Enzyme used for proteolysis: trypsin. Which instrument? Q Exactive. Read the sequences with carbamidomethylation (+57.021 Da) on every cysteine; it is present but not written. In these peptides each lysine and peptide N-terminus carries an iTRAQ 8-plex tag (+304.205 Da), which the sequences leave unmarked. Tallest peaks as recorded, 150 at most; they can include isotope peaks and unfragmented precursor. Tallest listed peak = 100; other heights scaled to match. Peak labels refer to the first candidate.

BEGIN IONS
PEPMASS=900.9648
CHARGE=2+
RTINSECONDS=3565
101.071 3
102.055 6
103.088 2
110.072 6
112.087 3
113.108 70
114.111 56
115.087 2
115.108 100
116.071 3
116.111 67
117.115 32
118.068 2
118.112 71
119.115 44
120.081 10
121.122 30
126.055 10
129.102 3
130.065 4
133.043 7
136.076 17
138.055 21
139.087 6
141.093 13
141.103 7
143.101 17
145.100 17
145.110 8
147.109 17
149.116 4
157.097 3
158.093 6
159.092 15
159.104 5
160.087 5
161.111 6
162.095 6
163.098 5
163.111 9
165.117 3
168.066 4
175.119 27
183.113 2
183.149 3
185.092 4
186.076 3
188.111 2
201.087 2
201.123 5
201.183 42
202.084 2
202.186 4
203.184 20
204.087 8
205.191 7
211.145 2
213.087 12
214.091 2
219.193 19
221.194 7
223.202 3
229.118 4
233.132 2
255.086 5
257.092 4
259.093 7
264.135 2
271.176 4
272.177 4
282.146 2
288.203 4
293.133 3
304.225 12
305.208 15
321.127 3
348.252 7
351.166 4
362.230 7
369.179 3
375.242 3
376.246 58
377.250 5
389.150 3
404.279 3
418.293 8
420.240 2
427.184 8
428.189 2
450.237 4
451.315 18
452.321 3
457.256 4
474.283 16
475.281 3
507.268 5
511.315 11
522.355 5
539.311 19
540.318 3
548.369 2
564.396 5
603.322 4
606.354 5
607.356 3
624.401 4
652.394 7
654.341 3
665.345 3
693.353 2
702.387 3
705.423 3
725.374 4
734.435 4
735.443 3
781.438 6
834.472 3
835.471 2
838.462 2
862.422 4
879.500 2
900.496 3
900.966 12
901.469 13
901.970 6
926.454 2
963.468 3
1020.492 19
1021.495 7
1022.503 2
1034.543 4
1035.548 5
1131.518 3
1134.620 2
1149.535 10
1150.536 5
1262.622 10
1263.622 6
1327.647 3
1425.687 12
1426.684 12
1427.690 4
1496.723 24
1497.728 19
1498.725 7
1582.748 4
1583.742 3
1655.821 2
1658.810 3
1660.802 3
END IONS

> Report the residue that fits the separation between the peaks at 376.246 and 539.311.
The gap comes to 163.065. The residue that fits is tyrosine (Y), residue mass 163.063.

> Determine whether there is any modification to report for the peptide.
Modifications to report: none.

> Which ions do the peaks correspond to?
175.119 is y1+ +R; 288.203 is y2+ +L; 474.283 is y3+ +W; 603.322 is y4+ +E; 702.387 is y5+ +V; 862.422 is y6+ +C; 963.468 is y7+ +T; 1020.492 is y8+ +G; 1149.535 is y9+ +E; 1262.622 is y10+ +L; 1425.687 is y11+ +Y; 376.246 is b1+ +A; 539.311 is b2+ +Y; 652.394 is b3+ +L; 781.438 is b4+ +E; 838.462 is b5+ +G; 1327.647 is b9+; 158.093 is y1-NH3+; 271.176 is y2-NH3+; 457.256 is y3-NH3+; 1131.518 is y9-H2O+; 348.252 is a1+; 511.315 is a2+; 624.401 is a3+; 900.966 is prec++; 389.150 is internal-CVE; 102.055 is immonium E; 112.087 is immonium R-NH3; 133.043 is immonium C(cam); 136.076 is immonium Y; 159.092 is immonium W; 113.108 is tag reporter; 114.111 is tag reporter; 115.108 is tag reporter; 116.111 is tag reporter; 117.115 is tag reporter; 118.112 is tag reporter; 119.115 is tag reporter; 121.122 is tag reporter; 377.250 is b1+ 13C; 540.318 is b2+ 13C; 901.469 is prec++ 13C; 901.970 is prec++ 13C2; 1021.495 is y8+ 13C; 1022.503 is y8+ 13C2; 1150.536 is y9+ 13C; 1263.622 is y10+ 13C; 1426.684 is y11+ 13C; 1427.690 is y11+ 13C2

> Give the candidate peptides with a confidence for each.
AYLEGTCVEWLR
Assignment confidence: 99%

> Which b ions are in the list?
b1, b2, b3, b4, b5 and b9.

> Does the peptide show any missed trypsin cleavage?
None present.

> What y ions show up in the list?
y1, y2, y3, y4, y5, y6, y7, y8, y9, y10 and y11.

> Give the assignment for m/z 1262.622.
m/z 1262.622 is labelled y10+, which refers to the last 10 residues (LEGTCVEWLR), charge 1+.